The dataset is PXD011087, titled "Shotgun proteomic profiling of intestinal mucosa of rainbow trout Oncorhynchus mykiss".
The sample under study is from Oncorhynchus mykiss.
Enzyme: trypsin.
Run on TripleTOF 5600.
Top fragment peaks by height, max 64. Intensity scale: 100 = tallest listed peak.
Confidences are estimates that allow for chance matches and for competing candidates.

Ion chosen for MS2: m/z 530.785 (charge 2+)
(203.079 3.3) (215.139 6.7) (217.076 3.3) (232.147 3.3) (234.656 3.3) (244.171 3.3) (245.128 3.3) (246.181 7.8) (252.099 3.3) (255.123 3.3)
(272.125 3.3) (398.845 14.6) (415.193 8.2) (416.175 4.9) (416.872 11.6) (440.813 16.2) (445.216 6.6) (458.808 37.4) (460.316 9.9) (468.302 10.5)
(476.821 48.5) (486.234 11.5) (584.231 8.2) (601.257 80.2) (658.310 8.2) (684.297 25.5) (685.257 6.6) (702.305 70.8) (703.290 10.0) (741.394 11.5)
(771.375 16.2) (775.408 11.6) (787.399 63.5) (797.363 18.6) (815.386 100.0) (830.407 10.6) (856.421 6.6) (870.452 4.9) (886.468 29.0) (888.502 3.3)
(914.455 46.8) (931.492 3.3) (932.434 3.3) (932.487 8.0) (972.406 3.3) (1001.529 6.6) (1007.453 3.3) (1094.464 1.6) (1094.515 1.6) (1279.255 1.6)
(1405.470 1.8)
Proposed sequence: REEADTLVK (near certain, 99%)
Chemical formula: C44H77N13O17; Calculated monoisotopic mass: 1059.5560 Da; Matched intensity: 61%; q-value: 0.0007; Observed mass: 1059.555 Da; Stretches of unproven order: R1-E2
Fragment ions:
ion	m/z
y2+	246.181
y4+	460.316
y7+	775.408
b3+	415.193
b4+	486.234
b5+	601.257
b6+	702.305
b7+	815.386
b8+	914.455
b5-NH3+	584.231
b6-H2O+	684.297
a7+	787.399
a8+	886.468
TL internal	215.139